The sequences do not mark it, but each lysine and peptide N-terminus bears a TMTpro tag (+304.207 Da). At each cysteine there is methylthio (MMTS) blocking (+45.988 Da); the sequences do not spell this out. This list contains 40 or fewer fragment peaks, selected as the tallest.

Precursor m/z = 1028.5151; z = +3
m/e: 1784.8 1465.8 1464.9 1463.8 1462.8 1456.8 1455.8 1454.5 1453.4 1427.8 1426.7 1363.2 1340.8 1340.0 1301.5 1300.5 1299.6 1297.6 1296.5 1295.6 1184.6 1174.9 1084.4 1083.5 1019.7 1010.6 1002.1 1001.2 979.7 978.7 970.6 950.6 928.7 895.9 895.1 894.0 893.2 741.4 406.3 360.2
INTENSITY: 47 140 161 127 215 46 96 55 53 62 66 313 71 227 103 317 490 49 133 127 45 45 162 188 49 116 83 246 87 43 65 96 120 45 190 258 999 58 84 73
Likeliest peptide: TPEFEEFN[Deamidated]GKPDSLFFNDGQR (good)
Mods: deamidation on N8; Calculated mass: 3082.5169 Da; Error: +2.1 ppm; Bonds covered: 7 of 20; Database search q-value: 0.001; Protein: Anoctamin-6 (ANO6, Q4KMQ2); Protein positions: 47-67; Neutral mass: 3082.523 Da
Fragment matches: 893.2 (y13++) | 1299.6 (b8+) | 1300.5 (b8+ iso1) | 1363.2 (b18++) | 1001.2 (b12++) | 1340.0 (y20++) | 1083.5 (y9+) | 1084.4 (y9+ iso1) | 1296.5 (b17-H2O++ or b17-NH3++) | 1295.6 (y11+) | 950.6 (y14++) | 406.3 (b1+) | 360.2 (y3+) | 1784.8 (y13+) | 1184.6 (b7+) | 1174.9 (b15++)

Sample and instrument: Taxonomy: Homo sapiens. Sample details: strain: neuroblastoma cell line expressing inducible ALK-BirA*; material: cells; extract: streptavidin pull-down of biotinylated proteins. enzyme=trypsin. Data were collected with CID fragmentation on Orbitrap Fusion Lumos. Fragment masses are of low resolution, good to about 0.5 m/z.